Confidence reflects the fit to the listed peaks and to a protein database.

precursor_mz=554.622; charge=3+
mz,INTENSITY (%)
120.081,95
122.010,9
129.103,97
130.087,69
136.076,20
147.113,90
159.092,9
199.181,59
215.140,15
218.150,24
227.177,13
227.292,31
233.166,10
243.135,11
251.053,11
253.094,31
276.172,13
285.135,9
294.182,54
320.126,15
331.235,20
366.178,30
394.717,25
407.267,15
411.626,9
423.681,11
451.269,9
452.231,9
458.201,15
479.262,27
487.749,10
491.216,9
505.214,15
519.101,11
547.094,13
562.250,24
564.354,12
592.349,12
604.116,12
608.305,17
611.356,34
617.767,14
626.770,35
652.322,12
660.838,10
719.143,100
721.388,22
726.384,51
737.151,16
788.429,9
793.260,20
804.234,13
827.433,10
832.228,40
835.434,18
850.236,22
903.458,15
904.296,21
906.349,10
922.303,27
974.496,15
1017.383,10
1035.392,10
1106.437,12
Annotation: 147.113 [y1], 294.182 [y2], 407.267 [y3], 611.356 [y5], 726.384 [y6], 827.433 [y7], 660.838 [y11^2], 227.177 [b2], 479.262 [b4], 592.349 [b5], 721.388 [b6], 835.434 [b7], 129.103 [y1-H2O], 130.087 [y1-NH3], 276.172 [y2-H2O], 652.322 [y11-NH3^2], 199.181 [a2], 451.269 [a4], 564.354 [a5], 320.126 [internal N[Deamidated]GF], 366.178 [internal LDH], 120.081 [imm. F]
Rank 1: LLDHLENTN[Deamidated]GFIFK
Estimated confidence: 0.99
Competing matches: none in contention
Formula: C77H116N18O23
Calculated monoisotopic mass: 1660.8461 Da
Intensity explained: 50%
Order taken from the database: G10-F11

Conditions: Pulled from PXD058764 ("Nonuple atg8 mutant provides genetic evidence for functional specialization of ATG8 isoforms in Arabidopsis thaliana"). Sampled organism(s): Arabidopsis thaliana. Experimental condition: strain: Col-0; material: seedlings, 7-day-old; extract: streptavidin pull-down of biotinylated proteins, on-bead trypsin digest. Peptides were generated by digestion with trypsin. The instrument was Orbitrap Exploris 480, and the fragmentation method was HCD.